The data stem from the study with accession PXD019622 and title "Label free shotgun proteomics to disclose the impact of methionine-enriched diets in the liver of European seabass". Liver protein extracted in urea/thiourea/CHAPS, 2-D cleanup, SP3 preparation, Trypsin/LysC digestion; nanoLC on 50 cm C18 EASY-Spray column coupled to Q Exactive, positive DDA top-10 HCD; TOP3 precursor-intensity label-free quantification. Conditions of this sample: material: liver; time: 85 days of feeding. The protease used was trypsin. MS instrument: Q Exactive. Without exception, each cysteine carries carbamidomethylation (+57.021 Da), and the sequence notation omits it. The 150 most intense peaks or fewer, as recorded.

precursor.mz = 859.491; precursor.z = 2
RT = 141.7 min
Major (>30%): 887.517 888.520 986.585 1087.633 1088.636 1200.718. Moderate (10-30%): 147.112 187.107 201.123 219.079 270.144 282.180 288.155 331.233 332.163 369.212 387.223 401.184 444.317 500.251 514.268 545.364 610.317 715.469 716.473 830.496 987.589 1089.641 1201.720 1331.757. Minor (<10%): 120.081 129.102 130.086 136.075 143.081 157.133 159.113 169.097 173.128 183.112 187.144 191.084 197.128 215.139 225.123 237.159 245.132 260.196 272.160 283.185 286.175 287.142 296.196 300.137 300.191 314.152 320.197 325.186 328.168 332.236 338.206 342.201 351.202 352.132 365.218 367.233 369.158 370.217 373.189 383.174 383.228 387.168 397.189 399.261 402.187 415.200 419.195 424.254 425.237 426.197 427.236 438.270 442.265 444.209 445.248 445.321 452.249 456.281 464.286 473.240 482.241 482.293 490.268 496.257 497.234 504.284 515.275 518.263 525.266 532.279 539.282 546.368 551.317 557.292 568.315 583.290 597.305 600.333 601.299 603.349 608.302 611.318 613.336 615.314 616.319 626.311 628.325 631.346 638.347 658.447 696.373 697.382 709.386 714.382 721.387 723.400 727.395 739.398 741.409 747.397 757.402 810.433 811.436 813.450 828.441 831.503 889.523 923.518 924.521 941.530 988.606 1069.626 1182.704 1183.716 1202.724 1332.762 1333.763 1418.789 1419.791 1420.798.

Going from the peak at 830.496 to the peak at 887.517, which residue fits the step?
Delta = 57.021; match: glycine (G) (residue mass 57.021).

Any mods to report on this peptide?
No modifications to list.

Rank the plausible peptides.
1. VSLSMLTVGDGLTLAIK: 99%

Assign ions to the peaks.
  129.10 y1-H2O
  130.09 y1-NH3
  147.11 y1
  159.11 a2
  169.10 b2-H2O
  173.13 int SL-CO
  183.11 int SL-H2O
  187.11 b2
  187.14 int LT-CO
  191.08 int SM-CO
  197.13 int LT-H2O
  201.12 int SL
  215.14 int LT
  219.08 int SM
  245.13 int ML
  260.20 y2
  270.14 int SLS-H2O
  272.16 int GLT
  282.18 b3-H2O
  283.19 b3-H2O iso1
  286.18 int TLA
  288.16 int SLS
  300.19 b3
  314.15 int LSM-H2O
  331.23 y3
  332.16 int LSM
  332.24 y3 iso1
  369.21 b4-H2O
  370.22 b4-H2O iso1
  387.22 b4
  399.26 int LTLA
  419.20 int SLSM
  444.32 y4
  445.25 int LSML
  445.32 y4 iso1
  490.27 a5
  500.25 b5-H2O
  518.26 b5
  545.36 y5
  546.37 y5 iso1
  603.35 a6
  613.34 b6-H2O
  631.35 b6
  658.45 y6
  714.38 b7-H2O
  715.47 y7
  716.47 y7 iso1
  813.45 b8-H2O
  830.50 y8
  831.50 y8 iso1
  887.52 y9
  888.52 y9 iso1
  889.52 y9 iso2
  986.59 y10
  987.59 y10 iso1
  1069.63 y11-H2O
  1087.63 y11
  1088.64 y11 iso1
  1089.64 y11 iso2
  1182.70 y12-H2O
  1183.72 y12-H2O iso1
  1200.72 y12
  1201.72 y12 iso1
  1202.72 y12 iso2
  1331.76 y13
  1332.76 y13 iso1
  1333.76 y13 iso2
  1418.79 y14
  1419.79 y14 iso1
  1420.80 y14 iso2

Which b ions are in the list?
b2, b3, b4, b5 and b6.

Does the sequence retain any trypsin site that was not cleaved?
Missed sites: 0.

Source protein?
Catechol-O-methyltransferase domain containing 1 (A0A8P4KNX4), residues 251 to 267 (not unique: other genes encoding it, 3).